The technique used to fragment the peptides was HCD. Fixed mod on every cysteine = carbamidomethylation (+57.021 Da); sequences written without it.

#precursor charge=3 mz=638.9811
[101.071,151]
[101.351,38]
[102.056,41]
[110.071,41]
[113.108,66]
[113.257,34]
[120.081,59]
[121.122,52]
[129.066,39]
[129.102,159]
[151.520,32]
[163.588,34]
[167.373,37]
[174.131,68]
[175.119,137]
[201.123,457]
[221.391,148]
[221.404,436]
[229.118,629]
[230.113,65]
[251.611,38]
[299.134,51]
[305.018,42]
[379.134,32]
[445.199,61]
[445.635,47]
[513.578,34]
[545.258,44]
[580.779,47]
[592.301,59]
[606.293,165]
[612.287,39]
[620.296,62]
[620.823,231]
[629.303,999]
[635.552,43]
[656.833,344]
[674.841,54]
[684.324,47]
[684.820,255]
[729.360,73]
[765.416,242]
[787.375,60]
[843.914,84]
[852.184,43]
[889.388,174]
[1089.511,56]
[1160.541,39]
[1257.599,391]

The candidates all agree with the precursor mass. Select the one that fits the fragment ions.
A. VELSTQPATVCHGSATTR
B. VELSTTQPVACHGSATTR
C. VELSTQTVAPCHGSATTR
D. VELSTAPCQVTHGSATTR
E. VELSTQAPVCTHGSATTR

The answer is A, VELSTQPATVCHGSATTR. b and y ions matched in the spectrum: 14 for A, 8 for B, 10 for C, 6 for D and 10 for E.

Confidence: almost certain
Peak assignments: {"Q immonium": 101.071, "E immonium": 102.056, "H immonium": 110.071, "y1": 175.119, "a2": 201.123, "b2": 229.118, "internal-TQ": 230.113, "y8 2+": 445.199, "y10 2+": 545.258, "y11 2+": 580.779, "y6": 592.301, "y12-H2O 2+": 620.296, "y12 2+": 629.303, "y13-H2O 2+": 684.324, "y13-NH3 2+": 684.820, "y7": 729.360, "y15 2+": 787.375, "y16 2+": 843.914, "y8": 889.388, "y10": 1089.511, "y11": 1160.541, "y12": 1257.599}